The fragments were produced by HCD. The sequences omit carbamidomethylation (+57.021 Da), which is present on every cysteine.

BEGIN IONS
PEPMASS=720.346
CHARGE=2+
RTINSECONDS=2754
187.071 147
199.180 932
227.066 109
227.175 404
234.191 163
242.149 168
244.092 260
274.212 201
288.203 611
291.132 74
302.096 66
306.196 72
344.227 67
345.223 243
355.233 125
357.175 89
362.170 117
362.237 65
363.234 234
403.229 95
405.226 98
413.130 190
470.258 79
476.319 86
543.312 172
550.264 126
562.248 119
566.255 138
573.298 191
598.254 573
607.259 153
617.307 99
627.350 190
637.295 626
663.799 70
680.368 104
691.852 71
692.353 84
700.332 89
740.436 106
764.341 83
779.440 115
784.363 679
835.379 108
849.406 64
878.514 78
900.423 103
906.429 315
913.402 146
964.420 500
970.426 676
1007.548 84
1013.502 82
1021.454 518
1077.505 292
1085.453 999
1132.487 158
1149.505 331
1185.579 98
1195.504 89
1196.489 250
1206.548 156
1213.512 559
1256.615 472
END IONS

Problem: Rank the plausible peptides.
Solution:
  LLQDGEFSM(ox)DLR, very high, 99%

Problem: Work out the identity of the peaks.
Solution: y2 (288.203), y3 (403.229), y4 (550.264), y5 (637.295), y6 (784.363), y7 (913.402), y8 (970.426), y9 (1085.453), y10 (1213.512), y10^2+ (607.259), y11^2+ (663.799), b2 (227.175), b3 (355.233), b4 (470.258), y5-64 (573.298), y7-64 (849.406), y8-64 (906.429), y9-64 (1021.454), y10-18 (1195.504), y10-17 (1196.489), y10-18^2+ (598.254), a2 (199.180), GE internal (187.071), LQ internal (242.149), QD internal (244.092), DGE internal (302.096), LQD internal (357.175)

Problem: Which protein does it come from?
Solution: Profilin-1 (PFN1, P07737), residues 78 to 89.